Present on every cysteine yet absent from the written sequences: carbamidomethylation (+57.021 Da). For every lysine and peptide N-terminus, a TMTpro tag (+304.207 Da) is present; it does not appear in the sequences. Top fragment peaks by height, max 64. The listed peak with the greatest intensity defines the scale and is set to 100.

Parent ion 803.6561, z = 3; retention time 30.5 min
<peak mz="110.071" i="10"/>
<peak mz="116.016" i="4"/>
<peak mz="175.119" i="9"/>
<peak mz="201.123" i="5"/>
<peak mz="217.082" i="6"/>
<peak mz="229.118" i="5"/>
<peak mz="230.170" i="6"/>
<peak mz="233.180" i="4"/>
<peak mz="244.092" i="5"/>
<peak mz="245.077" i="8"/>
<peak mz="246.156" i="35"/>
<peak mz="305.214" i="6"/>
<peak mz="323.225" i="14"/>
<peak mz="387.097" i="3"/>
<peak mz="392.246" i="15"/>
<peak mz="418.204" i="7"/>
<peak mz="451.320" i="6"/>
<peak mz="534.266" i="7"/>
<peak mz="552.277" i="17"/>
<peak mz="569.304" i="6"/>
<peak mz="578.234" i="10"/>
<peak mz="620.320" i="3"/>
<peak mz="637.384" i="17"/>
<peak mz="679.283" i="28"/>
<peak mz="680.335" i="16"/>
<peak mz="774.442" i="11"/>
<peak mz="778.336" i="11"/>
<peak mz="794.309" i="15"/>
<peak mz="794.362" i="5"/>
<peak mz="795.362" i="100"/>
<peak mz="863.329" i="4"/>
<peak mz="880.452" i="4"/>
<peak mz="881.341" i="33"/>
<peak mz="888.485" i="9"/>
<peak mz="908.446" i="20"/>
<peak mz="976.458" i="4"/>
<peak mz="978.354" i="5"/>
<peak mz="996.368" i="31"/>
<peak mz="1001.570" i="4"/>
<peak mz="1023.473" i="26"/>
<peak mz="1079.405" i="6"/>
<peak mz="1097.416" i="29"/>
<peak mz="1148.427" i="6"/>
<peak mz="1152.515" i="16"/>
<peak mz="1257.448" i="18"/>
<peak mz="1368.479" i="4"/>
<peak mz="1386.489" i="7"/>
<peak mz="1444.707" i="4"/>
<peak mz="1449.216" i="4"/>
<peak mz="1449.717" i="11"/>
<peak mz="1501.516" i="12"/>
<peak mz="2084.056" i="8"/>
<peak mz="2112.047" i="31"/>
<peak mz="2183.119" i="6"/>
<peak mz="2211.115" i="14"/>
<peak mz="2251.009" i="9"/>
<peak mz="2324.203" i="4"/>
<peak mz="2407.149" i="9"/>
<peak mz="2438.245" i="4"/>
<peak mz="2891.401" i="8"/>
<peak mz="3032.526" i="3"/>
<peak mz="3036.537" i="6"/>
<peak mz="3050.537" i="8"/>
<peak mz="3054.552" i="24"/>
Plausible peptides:
- SCQDIDECTDSDTCGDAR | 99%
Mods: only the fixed ones
Molecular formula: C84[13C]7H146N26[15N]2O42S3
Share of listed intensity explained: 66%
Source protein: Growth arrest-specific protein 6 (Gas6, Q63772)
Position in protein: 191-208
Organism: Rattus norvegicus
Observed mass: 2407.946 Da
Explained peaks: b4 795.362, y2 246.156, y8 881.341, y9 996.368, y10 1097.416, y6 679.283, b6 1023.473, b5 908.446, y11 1257.448, b2 552.277, b7 1152.515, b3 680.335, y7 794.309, b1 392.246, y13 1501.516, b4-NH3 778.336, y5 578.234, y1 175.119, internal DE 245.077, y12 1386.489, b2-H2O 534.266, y4 418.204, whole tag 305.214, internal TD 217.082, y10-H2O 1079.405, internal DI-CO 201.123, internal DI 229.118, y9-H2O 978.354, internal QD 244.092, y12-H2O 1368.479, a5 880.452, y8-H2O 863.329

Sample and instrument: Sample origin: Rattus norvegicus. The sample: material: hippocampus; time: aged (70 weeks old at start); tmt mix: ethanol gavage and water gavage rats; fraction: 19. The protein sample was treated with trypsin for digestion. Instrument | Q Exactive HF.